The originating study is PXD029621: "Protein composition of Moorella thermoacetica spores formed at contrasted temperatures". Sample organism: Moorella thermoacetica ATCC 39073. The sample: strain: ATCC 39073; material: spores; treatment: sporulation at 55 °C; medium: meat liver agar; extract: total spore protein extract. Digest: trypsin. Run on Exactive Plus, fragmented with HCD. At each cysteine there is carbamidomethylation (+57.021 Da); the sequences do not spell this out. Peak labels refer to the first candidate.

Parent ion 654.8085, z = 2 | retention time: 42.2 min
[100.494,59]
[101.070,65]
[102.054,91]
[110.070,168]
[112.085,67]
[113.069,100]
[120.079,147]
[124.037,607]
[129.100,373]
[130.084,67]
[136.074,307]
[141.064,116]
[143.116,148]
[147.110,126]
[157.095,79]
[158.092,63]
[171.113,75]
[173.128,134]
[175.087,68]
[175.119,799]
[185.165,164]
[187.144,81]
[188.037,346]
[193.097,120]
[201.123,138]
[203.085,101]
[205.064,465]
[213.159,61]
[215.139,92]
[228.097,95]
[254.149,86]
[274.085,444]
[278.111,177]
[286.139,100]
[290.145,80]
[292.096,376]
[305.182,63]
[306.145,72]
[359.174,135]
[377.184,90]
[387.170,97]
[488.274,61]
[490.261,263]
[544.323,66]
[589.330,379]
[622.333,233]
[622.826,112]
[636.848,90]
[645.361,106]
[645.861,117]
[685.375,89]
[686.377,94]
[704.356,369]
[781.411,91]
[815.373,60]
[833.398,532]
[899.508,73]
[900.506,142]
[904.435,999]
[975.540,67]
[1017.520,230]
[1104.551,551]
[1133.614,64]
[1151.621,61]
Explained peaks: immonium E 102.054 | immonium R-17 112.085 | y1-17 158.092 | internal SL-28 173.128 | y1 175.119 | internal SL 201.123 | b2 205.064 | b3-64 228.097 | b3-18 274.085 | y2 290.145 | b3 292.096 | b4-18 387.170 | y4 490.261 | y5 589.330 | y6 704.356 | y7 833.398 | y8 904.435 | y9 1017.520 | y10 1104.551
First choice: GM(ox)SLAEDVSLDR
P(correct): 0.99
Formula: C52H89N15O22S; Mass error: -0.2 ppm; Backbone bonds with an ion: 9 of 11; Neutral mass: 1307.602 Da